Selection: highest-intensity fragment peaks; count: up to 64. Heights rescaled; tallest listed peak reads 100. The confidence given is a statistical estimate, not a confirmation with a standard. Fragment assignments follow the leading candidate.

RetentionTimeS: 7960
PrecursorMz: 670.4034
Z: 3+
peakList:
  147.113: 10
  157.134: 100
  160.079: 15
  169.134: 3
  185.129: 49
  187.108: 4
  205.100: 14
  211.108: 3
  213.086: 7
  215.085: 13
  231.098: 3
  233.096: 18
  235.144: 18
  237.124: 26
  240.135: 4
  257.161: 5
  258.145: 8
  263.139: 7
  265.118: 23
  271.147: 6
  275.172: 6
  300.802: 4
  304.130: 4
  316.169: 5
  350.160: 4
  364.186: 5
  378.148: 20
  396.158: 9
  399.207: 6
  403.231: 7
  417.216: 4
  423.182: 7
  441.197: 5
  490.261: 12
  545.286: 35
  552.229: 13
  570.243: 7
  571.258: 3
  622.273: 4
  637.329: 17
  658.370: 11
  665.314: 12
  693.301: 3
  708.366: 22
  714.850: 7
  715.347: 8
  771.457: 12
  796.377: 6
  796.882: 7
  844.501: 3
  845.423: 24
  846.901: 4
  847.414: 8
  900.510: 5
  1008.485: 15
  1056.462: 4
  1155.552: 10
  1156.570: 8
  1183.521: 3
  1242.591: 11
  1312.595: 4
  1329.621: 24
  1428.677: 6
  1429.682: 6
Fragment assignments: y1 at 147.113, b8 at 844.501
Interpretation: LVHPNVIAPLLQASAAVAPK (possible, 60%)
Measured neutral mass: 2008.188 Da

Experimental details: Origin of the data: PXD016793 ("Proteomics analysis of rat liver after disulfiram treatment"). The sample analysed here came from Rattus norvegicus. The sample: strain: Sprague-Dawley; material: liver; treatment: disulfiram; dose: 100 mg/kg body weight; medium: standard diet; time: 12 weeks. The digestion used trypsin. Instrument: Q Exactive, HCD.